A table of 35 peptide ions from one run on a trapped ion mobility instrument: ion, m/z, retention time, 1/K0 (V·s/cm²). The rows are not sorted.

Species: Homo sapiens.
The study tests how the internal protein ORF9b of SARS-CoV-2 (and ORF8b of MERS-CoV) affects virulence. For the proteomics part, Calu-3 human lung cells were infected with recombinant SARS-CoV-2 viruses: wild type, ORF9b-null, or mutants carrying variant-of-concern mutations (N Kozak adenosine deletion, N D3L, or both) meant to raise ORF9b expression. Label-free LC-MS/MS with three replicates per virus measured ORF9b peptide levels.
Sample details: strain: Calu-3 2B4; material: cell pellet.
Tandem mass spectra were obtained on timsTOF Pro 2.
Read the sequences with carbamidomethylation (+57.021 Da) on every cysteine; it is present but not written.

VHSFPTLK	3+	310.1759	18.4	0.699
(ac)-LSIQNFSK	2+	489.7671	43.2	0.857
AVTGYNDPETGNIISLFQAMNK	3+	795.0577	51.8	1.041
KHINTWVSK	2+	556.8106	8.8	0.868
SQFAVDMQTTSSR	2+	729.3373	26.3	0.981
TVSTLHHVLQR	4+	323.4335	14.2	0.709
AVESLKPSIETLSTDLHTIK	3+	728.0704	39.3	1.054
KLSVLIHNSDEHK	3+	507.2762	11.7	0.798
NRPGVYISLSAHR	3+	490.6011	20.9	0.827
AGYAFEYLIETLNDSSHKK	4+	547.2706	46.2	0.827
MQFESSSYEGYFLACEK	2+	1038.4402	42.5	1.195
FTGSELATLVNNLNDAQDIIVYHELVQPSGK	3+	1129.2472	54.5	1.245
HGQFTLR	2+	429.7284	12.2	0.779
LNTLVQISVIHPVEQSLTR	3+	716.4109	43.2	0.926
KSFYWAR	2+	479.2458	18.7	0.845
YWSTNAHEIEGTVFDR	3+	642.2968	36.9	0.881
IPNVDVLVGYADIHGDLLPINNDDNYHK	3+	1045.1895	48.9	1.254
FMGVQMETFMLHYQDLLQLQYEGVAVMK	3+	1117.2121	55.4	1.132
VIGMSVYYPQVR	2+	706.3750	38.7	1.024
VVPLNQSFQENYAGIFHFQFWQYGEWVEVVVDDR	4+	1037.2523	58.0	1.007
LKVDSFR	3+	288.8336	17.1	0.684
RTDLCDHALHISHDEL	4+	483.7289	26.0	0.809
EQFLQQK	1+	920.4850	39.1	1.249
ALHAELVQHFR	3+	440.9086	21.6	0.786
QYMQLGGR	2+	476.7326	19.4	0.817
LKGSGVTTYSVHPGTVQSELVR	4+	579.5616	28.4	0.859
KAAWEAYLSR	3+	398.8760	30.1	0.766
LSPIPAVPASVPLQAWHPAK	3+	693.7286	44.3	1.048
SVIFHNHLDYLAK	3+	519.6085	28.6	0.834
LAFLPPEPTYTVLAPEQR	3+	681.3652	48.3	0.956
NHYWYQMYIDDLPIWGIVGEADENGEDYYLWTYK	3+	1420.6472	58.3	1.218
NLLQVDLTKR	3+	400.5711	30.6	0.719
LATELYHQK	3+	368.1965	15.3	0.735
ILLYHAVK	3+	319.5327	21.2	0.725
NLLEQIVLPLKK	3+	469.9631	44.5	0.788